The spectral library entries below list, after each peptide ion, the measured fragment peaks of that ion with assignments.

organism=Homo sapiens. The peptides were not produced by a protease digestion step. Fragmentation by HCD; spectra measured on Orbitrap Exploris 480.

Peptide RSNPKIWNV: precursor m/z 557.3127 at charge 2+
129.10 14
130.07 22
132.08 8
141.10 10
159.09 92 immonium W
170.06 11
186.12 9
187.09 9
198.08 12
215.10 27 y(2)-NH3
226.16 11 internal PK
232.13 36 y(2)
272.18 8 internal IW-CO
284.10 19
292.17 11 b(5) 2+
300.17 14 internal IW
301.13 27 internal WN
302.11 13
334.71 11
339.71 38 b(6)-H2O 2+
348.71 24 b(6) 2+
358.18 44 b(3)
384.16 11
385.21 10
401.18 29 y(3)-NH3
418.21 16 y(3)
419.24 12
419.76 14
425.20 7
427.75 56
432.75 9 b(7)-H2O 2+
433.72 7
441.75 43 b(7) 2+
455.24 8 b(4)
467.75 7
472.26 35
476.26 13
490.26 29 b(8)-NH3 2+
498.77 25 b(8) 2+
499.27 37
507.78 58
526.29 9
534.31 8
534.80 23
540.29 7
548.31 7 prec-H2O 2+
548.80 21 prec-NH3 2+
566.30 8 b(5)-NH3
583.33 74 b(5)
668.42 58 a(6)
678.41 15 b(6)-H2O
679.39 7 b(6)-NH3
680.35 8
695.44 7
696.42 100 b(6)
706.40 6
748.41 7
793.43 10
850.45 8
854.50 28 a(7)
866.43 10
882.50 42 b(7)
910.50 6
997.53 6
P(correct): 99%